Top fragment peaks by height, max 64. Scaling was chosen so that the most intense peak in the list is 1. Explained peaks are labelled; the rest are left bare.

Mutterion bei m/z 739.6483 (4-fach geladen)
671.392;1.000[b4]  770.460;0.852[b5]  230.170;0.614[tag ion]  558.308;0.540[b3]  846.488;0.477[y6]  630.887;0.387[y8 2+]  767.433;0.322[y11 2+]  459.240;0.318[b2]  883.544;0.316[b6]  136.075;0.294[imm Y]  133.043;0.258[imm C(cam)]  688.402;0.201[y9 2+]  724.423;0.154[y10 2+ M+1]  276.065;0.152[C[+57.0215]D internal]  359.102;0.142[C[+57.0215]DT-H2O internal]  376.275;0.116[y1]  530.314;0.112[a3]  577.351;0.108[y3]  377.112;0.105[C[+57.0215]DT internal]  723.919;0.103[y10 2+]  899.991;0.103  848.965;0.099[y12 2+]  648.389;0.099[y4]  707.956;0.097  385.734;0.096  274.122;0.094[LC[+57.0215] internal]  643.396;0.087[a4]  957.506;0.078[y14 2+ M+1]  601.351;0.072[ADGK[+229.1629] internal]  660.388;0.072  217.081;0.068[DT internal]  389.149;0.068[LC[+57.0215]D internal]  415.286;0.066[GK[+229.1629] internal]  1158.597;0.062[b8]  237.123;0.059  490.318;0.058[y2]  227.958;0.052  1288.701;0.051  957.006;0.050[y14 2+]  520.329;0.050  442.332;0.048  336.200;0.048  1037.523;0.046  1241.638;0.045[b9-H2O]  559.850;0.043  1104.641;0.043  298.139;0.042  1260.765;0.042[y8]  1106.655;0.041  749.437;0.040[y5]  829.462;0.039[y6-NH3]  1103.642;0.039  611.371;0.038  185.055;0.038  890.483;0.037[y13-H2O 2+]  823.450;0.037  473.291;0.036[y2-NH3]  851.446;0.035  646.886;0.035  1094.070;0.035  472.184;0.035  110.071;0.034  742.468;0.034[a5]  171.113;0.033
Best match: [+229.1629]-NDVIVLC[+57.0215]DTYSADGK[+229.1629]PTASNK[+229.1629], probability 99%
Modifications: a TMT 6/10/11-plex tag on the N-terminus, carbamidomethylation on C7, a TMT 6/10/11-plex tag on K15 and a TMT 6/10/11-plex tag on K21; Error: +0.4 ppm; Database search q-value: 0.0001; Source protein: Glutamine synthetase 1, mitochondrial (Gs1, P20477); Measured neutral mass: 2954.564 Da; Residues whose order the peaks leave open: N1-D2, G14-K15

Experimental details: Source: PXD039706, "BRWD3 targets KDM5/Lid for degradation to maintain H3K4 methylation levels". In terms of species, the sample is from Drosophila melanogaster. Sample details: material: embryos; time: 18-24 h after egg laying; extract: anti-HA immunoprecipitation; mixed conditions: BRWD3-HA IP and Oregon-R control IP, 3 replicates each. Digested with trypsin. The mass spectrometer used was Orbitrap Fusion, with HCD as the fragmentation method.